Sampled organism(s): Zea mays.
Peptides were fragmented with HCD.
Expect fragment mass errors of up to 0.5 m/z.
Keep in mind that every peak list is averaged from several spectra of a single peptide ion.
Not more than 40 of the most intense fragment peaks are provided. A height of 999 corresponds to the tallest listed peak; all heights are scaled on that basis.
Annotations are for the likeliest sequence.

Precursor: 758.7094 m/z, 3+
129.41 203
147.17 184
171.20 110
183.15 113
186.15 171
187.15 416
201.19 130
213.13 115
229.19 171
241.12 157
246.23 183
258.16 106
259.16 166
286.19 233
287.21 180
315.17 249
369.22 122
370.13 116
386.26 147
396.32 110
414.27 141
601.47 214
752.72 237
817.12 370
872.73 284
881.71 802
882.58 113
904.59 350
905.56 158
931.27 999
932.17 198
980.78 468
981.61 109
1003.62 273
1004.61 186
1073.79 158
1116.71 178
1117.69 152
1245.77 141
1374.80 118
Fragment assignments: 147.17 -> y1; 246.23 -> y2; 601.47 -> y5; 904.59 -> y7; 1003.62 -> y8; 1116.71 -> y9; 1245.77 -> y10; 1374.80 -> y11; 817.12 -> y13^2; 881.71 -> y14^2; 931.27 -> y15^2; 980.78 -> y16^2; 1073.79 -> y18^2; 186.15 -> b3; 315.17 -> b4; 414.27 -> b5; 229.19 -> y2-17; 396.32 -> b5-18; 386.26 -> a5 or b8^2; 905.56 -> y7 isotope; 1004.61 -> y8 isotope; 1117.69 -> y9 isotope
Call: GAGEVVEEEEELVFRPEEVK, very high
Modified residues: none; Formula: C99H156N24O37; Matched intensity: 66%; Order taken from the database: G1-A2, F14-R15, P16-E18